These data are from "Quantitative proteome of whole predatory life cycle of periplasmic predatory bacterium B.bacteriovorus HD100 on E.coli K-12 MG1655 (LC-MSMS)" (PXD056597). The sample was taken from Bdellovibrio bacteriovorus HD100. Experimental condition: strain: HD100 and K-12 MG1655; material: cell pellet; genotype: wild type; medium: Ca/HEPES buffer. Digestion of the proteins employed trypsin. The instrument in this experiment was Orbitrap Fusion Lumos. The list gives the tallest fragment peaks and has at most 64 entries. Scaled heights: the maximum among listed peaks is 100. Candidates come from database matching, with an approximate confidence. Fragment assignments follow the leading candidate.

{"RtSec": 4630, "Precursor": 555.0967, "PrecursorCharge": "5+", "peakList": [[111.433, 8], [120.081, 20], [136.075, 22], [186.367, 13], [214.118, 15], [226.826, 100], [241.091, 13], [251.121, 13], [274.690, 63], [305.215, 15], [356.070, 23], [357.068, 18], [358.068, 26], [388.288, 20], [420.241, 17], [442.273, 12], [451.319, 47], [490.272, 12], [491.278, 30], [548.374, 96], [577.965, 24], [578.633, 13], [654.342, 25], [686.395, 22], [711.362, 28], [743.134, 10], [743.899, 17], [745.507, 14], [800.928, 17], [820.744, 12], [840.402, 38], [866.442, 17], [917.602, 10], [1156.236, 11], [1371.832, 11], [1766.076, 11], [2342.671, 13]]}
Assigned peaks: y2 = 548.374; y2++ = 274.690; y1 = 451.319; b5 = 840.402; b2 = 491.278; b4 = 711.362; b3 = 654.342; b7++ = 686.395; imm. Y = 136.075; imm. F = 120.081; b10++ = 866.442; b8++ = 743.899; b1 = 420.241; b9++ = 800.928; intact tag = 305.215
Candidate: [TMTpro]-DAYGEVK[TMTpro]DNMFMDVPK[TMTpro]
ID confidence: confident
Alternatives: nothing close
PTMs: a TMTpro tag on the N-terminus, a TMTpro tag on K7 and a TMTpro tag on K16
Theoretical neutral mass: 2770.4492 Da
Precursor error: -0.7 ppm
Intensity explained: 54%
Bonds covered: 11 of 15
Observed mass: 2770.447 Da
Stretches of unproven order: V6-K7, F11-V14